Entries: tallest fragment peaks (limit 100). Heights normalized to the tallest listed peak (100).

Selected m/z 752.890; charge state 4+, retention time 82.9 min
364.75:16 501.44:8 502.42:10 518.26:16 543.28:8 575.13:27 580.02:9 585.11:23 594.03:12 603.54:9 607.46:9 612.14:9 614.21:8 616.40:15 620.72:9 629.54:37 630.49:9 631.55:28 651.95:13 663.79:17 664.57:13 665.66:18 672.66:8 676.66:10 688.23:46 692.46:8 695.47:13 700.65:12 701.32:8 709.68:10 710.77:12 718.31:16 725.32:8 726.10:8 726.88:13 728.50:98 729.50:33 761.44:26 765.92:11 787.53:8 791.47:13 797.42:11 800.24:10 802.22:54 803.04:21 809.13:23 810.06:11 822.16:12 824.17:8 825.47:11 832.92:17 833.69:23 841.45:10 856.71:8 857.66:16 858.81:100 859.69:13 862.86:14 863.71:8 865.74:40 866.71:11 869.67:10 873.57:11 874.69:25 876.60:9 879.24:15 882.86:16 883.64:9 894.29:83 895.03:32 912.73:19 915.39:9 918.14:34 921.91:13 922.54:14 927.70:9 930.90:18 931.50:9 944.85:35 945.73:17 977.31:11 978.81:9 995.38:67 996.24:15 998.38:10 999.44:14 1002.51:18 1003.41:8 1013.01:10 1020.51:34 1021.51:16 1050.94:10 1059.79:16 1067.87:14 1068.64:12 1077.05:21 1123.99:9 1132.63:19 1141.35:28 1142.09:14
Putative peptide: EQFKTEGAETTALEVILKYEPIDEVR
Match confidence: 99%
Molecular formula: C134H214N32O46 | Bonds covered: 11 of 25 | Residues whose order the peaks leave open: E1-Q2, F3-A8, E9-T10, E14-V15, L17-Y19, P21-I22, D23-R26
Marked peaks:
518.26 y4
728.50 y6
857.66 y7
688.23 y11++
802.22 y13++
858.81 y14++
894.29 y15++
944.85 y16++
1059.79 y18++
918.14 y24+++
874.69 b16++
1141.35 b20++
616.40 b5-H2O
865.74 b16-H2O++
631.55 y5 or y10++
995.38 y17++ or b18++
1002.51 b9-H2O or y8-H2O
1020.51 y8 or b9
729.50 y6 M+1

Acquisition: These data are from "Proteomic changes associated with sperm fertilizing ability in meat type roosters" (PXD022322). The sample was obtained from Gallus gallus. The sample: material: spermatozoa. Enzyme used for proteolysis: trypsin. Spectra from LTQ Orbitrap Velos. Fragments were measured at unit resolution, so match them within 0.5 m/z.